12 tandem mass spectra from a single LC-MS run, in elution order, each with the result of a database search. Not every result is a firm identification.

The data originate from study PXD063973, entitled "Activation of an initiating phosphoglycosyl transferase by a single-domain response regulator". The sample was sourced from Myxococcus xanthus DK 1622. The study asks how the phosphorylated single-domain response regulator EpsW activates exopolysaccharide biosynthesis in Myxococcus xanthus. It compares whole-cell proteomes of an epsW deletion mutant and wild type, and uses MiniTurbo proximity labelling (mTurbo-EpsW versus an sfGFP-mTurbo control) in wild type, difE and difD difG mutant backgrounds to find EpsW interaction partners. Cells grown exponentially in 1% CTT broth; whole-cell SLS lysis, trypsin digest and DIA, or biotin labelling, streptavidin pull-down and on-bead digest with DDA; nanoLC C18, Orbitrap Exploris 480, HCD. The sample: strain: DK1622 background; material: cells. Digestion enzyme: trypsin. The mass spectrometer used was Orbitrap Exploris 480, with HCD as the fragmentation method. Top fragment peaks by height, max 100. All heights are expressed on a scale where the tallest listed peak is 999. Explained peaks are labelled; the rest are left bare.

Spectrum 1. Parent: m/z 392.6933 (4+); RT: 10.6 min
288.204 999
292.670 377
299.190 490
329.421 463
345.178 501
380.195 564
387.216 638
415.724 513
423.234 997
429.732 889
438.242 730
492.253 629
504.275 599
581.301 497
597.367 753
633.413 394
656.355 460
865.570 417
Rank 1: no reliable match

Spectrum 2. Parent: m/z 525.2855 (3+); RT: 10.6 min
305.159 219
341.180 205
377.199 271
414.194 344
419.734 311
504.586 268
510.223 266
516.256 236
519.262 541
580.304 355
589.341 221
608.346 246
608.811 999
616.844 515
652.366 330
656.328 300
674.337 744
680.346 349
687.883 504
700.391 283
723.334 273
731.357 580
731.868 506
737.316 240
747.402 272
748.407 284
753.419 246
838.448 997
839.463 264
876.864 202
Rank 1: no peptide assigned

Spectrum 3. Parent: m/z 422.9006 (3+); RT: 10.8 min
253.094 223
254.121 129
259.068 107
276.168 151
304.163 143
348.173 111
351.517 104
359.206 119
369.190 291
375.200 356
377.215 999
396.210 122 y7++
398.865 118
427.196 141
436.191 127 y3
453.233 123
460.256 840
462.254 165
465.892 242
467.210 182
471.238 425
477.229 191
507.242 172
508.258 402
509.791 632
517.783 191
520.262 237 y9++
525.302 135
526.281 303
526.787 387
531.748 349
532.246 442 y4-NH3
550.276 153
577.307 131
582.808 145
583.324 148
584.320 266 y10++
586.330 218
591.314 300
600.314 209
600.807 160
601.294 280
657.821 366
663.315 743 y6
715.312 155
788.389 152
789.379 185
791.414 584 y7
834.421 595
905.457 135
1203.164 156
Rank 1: VKTFKGGLC(cam)EK
Conf.: favoured, 75%
Lower-ranked matches: none of these [outside chance, 25%]

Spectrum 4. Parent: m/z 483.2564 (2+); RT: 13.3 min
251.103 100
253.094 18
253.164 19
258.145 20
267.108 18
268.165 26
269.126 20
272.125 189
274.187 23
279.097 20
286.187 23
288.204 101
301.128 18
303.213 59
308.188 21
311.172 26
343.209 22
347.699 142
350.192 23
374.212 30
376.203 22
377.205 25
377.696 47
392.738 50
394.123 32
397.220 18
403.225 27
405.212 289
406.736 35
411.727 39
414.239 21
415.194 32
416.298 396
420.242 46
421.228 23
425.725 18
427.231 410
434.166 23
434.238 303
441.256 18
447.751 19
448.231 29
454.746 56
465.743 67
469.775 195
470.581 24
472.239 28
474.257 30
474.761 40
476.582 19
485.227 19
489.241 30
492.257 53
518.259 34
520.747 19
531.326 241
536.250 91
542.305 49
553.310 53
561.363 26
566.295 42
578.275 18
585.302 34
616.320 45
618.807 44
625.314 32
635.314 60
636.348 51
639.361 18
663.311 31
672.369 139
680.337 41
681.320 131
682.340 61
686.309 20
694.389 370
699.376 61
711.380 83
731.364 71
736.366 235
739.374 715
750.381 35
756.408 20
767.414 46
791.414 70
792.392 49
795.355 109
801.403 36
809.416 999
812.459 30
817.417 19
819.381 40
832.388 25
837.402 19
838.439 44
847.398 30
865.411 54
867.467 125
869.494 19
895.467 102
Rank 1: unidentified

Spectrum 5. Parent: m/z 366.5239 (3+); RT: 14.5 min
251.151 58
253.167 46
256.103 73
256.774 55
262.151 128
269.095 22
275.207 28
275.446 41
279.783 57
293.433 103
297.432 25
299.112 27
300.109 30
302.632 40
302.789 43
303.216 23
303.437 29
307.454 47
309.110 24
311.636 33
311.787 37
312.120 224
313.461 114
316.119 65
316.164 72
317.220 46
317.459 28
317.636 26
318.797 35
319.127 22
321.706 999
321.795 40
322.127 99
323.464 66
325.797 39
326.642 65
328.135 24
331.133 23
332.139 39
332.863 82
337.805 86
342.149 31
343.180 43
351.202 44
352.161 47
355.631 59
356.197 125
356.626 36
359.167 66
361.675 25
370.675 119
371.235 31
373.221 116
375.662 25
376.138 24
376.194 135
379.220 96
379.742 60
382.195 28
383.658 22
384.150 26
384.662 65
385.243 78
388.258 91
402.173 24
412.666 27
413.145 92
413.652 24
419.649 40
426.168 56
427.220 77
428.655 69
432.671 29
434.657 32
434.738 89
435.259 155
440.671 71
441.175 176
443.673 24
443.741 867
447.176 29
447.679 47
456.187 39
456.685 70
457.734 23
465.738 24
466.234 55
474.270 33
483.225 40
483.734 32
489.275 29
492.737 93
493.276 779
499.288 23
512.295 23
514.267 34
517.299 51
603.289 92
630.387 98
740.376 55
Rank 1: none found

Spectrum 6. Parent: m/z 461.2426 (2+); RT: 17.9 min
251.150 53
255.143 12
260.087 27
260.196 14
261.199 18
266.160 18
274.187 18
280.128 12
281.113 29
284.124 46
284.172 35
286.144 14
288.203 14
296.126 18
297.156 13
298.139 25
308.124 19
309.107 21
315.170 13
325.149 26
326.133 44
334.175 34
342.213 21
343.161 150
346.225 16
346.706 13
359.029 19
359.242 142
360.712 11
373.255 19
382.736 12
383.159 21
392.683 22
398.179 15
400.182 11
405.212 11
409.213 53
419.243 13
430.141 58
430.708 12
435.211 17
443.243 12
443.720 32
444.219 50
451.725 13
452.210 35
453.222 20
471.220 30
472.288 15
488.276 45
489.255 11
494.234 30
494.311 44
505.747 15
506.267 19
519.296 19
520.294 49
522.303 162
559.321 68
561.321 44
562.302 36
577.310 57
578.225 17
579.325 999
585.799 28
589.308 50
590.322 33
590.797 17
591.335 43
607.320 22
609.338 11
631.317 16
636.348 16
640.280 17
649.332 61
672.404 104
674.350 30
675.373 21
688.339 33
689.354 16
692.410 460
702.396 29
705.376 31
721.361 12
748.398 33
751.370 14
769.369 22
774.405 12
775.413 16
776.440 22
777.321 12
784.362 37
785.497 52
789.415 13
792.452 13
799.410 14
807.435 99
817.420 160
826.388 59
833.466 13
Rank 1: unassigned

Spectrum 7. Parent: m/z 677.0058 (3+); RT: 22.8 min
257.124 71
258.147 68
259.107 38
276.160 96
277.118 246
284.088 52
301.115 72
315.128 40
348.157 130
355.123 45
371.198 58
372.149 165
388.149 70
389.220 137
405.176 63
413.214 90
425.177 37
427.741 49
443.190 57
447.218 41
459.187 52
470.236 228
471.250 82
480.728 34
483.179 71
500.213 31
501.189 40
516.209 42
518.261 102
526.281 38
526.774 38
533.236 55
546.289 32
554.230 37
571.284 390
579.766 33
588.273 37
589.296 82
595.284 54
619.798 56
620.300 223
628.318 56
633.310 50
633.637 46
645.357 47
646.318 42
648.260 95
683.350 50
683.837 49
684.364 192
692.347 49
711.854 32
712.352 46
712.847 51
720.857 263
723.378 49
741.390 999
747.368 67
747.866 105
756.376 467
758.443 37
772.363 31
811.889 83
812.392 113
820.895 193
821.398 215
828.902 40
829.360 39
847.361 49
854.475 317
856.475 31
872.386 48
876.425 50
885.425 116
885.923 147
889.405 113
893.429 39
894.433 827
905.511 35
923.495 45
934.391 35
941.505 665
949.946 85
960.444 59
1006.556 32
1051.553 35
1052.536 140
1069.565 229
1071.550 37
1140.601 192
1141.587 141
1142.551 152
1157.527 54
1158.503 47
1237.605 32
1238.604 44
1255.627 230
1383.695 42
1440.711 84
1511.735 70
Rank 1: unidentified

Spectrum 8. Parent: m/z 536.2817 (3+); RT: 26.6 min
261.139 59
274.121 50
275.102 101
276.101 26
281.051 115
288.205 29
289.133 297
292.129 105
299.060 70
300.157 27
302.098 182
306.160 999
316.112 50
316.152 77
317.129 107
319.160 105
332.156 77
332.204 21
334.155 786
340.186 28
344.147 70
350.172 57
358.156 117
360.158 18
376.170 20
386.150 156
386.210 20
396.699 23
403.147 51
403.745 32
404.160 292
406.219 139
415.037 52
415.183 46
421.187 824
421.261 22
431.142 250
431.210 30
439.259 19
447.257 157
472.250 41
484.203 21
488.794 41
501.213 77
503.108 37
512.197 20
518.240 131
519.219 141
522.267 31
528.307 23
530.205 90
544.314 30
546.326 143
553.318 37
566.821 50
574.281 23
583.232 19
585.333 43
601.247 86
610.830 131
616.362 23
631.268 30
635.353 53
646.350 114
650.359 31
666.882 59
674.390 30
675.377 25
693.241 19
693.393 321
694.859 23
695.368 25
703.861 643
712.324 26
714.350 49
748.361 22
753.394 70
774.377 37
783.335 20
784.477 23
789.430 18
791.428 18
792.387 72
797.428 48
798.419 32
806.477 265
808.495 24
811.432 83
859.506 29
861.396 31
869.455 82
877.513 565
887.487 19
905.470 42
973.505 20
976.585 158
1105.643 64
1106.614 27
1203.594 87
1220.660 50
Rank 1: not identified

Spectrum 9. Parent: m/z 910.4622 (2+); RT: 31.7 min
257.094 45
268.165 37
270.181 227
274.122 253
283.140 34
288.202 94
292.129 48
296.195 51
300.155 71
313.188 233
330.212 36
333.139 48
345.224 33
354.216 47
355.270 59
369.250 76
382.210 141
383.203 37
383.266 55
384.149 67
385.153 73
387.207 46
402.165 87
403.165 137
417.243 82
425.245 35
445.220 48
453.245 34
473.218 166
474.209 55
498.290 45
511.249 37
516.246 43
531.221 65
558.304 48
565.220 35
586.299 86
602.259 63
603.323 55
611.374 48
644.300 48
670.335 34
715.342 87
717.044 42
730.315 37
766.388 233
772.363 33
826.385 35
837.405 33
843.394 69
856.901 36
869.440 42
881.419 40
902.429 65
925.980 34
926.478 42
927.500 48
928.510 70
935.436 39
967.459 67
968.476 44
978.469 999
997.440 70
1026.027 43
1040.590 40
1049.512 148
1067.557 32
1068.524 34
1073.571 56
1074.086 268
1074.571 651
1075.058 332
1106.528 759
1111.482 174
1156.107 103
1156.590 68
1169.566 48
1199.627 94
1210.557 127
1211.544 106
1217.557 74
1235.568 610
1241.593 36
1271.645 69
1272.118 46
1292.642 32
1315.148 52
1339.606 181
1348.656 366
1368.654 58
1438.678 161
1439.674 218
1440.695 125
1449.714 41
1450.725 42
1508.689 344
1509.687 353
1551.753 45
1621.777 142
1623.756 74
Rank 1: unassigned
A peptide near this m/z would explain some peaks: GPAGVAGAATTPEWGFGFK, charge 2, m/z 910.95; its peaks: b4 283.140, b5 382.210, b6 453.245, y10 1169.566, y13 1368.654

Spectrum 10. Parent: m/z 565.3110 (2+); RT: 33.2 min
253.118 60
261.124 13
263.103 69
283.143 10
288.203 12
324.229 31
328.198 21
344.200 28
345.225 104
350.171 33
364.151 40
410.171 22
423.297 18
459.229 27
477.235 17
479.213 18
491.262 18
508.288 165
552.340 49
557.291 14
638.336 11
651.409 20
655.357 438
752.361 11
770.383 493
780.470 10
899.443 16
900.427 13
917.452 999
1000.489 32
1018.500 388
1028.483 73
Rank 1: unassigned
A peptide near this m/z would explain some peaks: LTFDFYGIR, charge 2, m/z 566.30; its peaks: y2 288.203, y3 345.225, b4 477.235, y4 508.288, y5 655.357, y6 770.383, y7 917.452, y8 1018.500

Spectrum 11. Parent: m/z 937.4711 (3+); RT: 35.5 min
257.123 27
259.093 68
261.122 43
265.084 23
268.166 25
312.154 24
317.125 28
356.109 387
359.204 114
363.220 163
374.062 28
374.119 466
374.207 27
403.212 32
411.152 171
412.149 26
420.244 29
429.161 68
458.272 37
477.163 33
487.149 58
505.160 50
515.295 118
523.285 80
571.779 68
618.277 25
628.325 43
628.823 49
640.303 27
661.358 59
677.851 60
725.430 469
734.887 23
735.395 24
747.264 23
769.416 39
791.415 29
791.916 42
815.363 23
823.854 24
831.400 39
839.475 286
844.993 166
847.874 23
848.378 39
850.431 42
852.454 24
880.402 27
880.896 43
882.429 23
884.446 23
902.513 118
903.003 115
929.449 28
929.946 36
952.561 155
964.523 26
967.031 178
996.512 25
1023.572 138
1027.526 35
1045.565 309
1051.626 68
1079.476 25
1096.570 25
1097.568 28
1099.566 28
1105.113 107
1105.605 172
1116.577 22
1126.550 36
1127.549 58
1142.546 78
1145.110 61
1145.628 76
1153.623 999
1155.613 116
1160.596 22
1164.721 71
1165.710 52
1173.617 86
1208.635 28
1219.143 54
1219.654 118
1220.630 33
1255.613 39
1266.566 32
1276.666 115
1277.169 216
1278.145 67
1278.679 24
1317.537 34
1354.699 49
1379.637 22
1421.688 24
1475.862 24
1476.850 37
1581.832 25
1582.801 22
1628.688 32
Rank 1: no peptide assigned

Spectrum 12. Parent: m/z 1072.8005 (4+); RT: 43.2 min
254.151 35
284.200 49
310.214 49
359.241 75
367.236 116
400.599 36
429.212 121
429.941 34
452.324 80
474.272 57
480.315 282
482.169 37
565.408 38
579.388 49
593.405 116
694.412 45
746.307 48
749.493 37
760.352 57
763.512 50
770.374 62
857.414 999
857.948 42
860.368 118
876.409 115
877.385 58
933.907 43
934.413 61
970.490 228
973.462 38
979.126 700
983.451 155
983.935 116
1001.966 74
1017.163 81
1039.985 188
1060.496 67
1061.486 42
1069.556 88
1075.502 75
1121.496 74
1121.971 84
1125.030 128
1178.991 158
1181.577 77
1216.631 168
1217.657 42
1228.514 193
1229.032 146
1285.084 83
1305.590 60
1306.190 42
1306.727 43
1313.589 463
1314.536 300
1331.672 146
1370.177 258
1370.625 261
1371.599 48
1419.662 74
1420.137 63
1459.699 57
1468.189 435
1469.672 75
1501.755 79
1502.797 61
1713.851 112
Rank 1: unidentified